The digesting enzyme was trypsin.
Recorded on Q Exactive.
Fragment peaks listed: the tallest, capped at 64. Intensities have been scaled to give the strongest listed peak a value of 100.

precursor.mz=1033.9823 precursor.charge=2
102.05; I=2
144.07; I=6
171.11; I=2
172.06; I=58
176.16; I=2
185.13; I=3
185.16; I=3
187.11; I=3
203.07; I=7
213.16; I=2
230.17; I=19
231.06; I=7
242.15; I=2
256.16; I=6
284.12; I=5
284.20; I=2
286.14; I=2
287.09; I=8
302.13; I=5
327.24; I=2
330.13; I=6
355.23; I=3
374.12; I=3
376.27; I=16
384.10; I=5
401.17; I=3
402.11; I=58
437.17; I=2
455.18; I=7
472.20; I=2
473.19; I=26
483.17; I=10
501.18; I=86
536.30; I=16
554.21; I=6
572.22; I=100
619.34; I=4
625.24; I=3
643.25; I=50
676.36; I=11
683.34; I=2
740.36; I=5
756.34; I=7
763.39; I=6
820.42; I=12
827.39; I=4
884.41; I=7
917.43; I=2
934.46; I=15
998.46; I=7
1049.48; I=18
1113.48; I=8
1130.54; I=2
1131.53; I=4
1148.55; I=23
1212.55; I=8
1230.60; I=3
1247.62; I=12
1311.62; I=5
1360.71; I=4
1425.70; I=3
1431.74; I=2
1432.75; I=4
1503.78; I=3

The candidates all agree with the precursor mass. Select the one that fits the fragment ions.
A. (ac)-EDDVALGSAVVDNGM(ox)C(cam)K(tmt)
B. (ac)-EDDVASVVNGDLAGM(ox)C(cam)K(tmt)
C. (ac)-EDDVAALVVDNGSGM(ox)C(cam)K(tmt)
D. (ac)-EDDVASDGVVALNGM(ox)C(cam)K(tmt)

(C)
The matched b and y ions number 9 for A, 9 for B, 17 for C and 9 for D.

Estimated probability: 99%
Matched peaks: 102.05 imm. E, 144.07 a1, 171.11 internal VA, 172.06 b1, 185.13 internal AL, 185.16 internal LV-CO, 203.07 internal DD-CO, 213.16 internal LV, 230.17 cleaved tag, 231.06 internal DD, 242.15 internal VAA, 256.16 internal AAL, 284.20 internal ALV, 286.14 internal DVA, 287.09 b2, 330.13 internal DDV, 355.23 internal VAAL, 374.12 a3, 376.27 y1, 384.10 b3-H2O, 401.17 internal DDVA, 402.11 b3, 473.19 a4, 483.17 b4-H2O, 501.18 b4, 536.30 y2, 554.21 b5-H2O, 572.22 b5, 619.34 y3-CH4SO, 625.24 b6-H2O, 643.25 b6, 676.36 y4-CH4SO, 683.34 y3, 740.36 y4, 756.34 b7, 763.39 y5-CH4SO, 820.42 y6-CH4SO, 827.39 y5, 884.41 y6, 934.46 y7-CH4SO, 998.46 y7, 1049.48 y8-CH4SO, 1113.48 y8, 1148.55 y9-CH4SO, 1212.55 y9, 1247.62 y10-CH4SO, 1311.62 y10, 1360.71 y11-CH4SO, 1431.74 y12-CH4SO